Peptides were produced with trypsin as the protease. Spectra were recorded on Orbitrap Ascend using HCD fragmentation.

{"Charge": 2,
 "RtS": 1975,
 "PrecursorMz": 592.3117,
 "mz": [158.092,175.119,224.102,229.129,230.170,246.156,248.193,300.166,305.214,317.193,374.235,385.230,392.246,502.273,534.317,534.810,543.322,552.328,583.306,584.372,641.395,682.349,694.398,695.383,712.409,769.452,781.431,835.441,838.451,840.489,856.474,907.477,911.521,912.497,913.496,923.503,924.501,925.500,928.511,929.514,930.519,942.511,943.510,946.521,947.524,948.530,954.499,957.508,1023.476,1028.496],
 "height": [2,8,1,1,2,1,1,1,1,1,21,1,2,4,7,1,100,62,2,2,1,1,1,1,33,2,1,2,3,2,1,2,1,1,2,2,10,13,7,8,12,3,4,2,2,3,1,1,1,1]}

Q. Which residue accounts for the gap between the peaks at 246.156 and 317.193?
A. A gap of 71.037 fits alanine (A), residue mass 71.037.

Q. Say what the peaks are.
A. y1 +R = 175.119, y2 +A = 246.156, y3 +A = 317.193, y5 +GQ = 502.273, y7 +PL = 712.409, b3 +[TMTpro]-S[Phospho]PL = 682.349, y1-NH3 = 158.092, y2-NH3 = 229.129, y3-NH3 = 300.166, y7-NH3 = 695.383, b3-H3PO4 = 584.372, b4-H3PO4 = 641.395, b5-H3PO4 = 769.452, b6-H3PO4 = 840.489, b7-H3PO4 = 911.521, p-H3PO4++ = 543.322, p-H2O++ = 583.306, cleaved tag = 305.214

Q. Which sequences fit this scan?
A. {"[TMTpro]-S[Phospho]PLGQAAR": 0.99}

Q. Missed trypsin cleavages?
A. Zero missed sites.

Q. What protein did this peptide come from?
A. Isoform 4 of A-type potassium channel modulatory protein KCNIP2 (KCNIP2, Q9NS61-4), residues 10 to 17.

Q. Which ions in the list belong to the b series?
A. b3.

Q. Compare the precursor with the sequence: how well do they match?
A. Against the calculated m/z of 592.3114, the error is +0.5 ppm.